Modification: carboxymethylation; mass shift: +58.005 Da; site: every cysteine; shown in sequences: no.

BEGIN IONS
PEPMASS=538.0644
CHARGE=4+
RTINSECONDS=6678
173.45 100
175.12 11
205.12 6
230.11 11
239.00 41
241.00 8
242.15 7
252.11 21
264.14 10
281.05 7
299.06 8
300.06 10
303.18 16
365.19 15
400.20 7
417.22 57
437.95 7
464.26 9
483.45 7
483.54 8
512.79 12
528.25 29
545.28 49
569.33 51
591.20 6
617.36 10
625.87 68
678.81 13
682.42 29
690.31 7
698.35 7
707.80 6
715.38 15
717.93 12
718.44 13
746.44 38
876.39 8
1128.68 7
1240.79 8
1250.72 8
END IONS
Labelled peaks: y1 175.12, int QL 242.15, b2 252.11, y3 303.18, b3 365.19, y4-NH3 400.20, y4 417.22, b4 464.26, b8++ 512.79, y5-NH3 528.25, y5 545.28, b9++ 569.33, b10-NH3++ 617.36, b10++ 625.87, b11++ 682.42, y7-NH3 698.35, y7 715.38, b12++ 717.93, b12++ isotope 718.44, b13++ 746.44
Top hit: NHLVLYRQLLLAGLQNAGR
Match confidence: very high
Modified residues: none | Chemical formula: C96H161N31O25 | Precursor mass error: +0.2 ppm | Matched intensity: 63% | Bond coverage: 13 of 18 | Neutral mass: 2148.228 Da | Order not fixed by the main ion series: N1-H2, L5-Q8, A17-G18

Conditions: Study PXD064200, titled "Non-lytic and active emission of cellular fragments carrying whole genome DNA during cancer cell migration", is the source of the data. Sample organism: Mus musculus. The proteins had been digested by trypsin. Spectra were acquired on Orbitrap Fusion.